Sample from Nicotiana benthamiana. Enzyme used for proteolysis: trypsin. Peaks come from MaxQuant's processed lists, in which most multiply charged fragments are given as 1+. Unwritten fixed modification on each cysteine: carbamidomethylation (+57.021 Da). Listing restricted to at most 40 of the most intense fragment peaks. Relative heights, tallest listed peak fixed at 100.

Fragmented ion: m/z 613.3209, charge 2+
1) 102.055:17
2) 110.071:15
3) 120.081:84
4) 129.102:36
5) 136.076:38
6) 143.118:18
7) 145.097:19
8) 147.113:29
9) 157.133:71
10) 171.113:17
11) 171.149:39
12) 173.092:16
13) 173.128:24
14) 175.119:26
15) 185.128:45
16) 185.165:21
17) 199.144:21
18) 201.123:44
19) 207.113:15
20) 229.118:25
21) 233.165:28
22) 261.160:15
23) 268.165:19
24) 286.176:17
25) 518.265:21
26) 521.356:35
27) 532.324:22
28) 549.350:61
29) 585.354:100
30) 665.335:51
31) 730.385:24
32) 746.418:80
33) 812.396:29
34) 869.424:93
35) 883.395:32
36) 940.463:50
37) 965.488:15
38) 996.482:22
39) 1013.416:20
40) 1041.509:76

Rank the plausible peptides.
AITAGFFANASR
Probability correct: 99%

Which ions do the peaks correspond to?
120.081 = imm(F) | 145.097 = internal TA-CO | 157.133 = a2 | 173.092 = internal TA | 175.119 = y1 | 185.128 = b2 | 268.165 = b3-H2O | 286.176 = b3 | 518.265 = y5 | 665.335 = y6 | 812.396 = y7 | 869.424 = y8 | 940.463 = y9 | 1041.509 = y10

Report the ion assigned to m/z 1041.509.
The m/z 1041.509 peak is y10, meaning the last 10 residues (TAGFFANASR), charge 1+.

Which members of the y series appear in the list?
y1, y5, y6, y7, y8, y9 and y10.